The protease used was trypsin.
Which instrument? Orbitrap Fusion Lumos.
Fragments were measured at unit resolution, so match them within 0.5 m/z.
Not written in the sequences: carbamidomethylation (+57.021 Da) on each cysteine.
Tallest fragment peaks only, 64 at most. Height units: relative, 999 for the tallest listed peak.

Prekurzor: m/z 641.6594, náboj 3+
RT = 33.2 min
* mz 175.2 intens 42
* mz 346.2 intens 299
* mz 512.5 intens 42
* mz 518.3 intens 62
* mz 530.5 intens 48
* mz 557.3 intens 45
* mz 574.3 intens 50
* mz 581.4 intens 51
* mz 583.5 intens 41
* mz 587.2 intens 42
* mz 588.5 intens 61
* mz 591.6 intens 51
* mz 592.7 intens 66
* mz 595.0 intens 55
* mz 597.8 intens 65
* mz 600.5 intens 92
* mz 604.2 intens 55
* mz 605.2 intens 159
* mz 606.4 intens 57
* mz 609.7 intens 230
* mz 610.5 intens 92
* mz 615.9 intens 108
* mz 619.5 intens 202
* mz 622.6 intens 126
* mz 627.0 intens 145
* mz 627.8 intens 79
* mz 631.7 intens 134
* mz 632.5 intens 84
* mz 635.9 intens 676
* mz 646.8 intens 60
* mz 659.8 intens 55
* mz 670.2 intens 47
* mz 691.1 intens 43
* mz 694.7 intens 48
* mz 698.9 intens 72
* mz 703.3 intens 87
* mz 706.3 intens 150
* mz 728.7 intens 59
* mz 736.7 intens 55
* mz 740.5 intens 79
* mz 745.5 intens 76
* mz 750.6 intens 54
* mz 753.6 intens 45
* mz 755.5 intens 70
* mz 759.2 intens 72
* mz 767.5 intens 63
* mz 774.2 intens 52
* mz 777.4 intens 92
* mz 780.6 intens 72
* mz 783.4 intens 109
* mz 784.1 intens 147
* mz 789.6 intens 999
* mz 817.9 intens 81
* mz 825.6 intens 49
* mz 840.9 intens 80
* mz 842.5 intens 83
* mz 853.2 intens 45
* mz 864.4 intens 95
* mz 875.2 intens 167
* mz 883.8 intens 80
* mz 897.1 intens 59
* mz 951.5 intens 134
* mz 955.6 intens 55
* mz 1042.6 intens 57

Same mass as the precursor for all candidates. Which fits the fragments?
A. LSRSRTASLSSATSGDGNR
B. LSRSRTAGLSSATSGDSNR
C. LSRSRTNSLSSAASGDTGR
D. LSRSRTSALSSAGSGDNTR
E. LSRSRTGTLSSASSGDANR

A

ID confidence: 99%
Interpreted peaks: 789.6 b16++, 635.9 parent-H2O+++, 346.2 y3+, 609.7 b12++, 875.2 b18++, 605.2 y6+, 706.3 y7+, 784.1 y16++, 951.5 y10+, 864.4 y9+, 600.5 b5+ or b12-H2O++, 777.4 y8+, 703.3 b14++, 842.5 b8-NH3+, 817.9 b17++, 740.5 y15++, 755.5 b7-NH3+, 518.3 y5+, 1042.6 b10-NH3+, 606.4 y6+ 13C, 955.6 b9-NH3+, 659.8 b13++, 530.5 b10++, 587.2 y6-H2O+, 175.2 y1+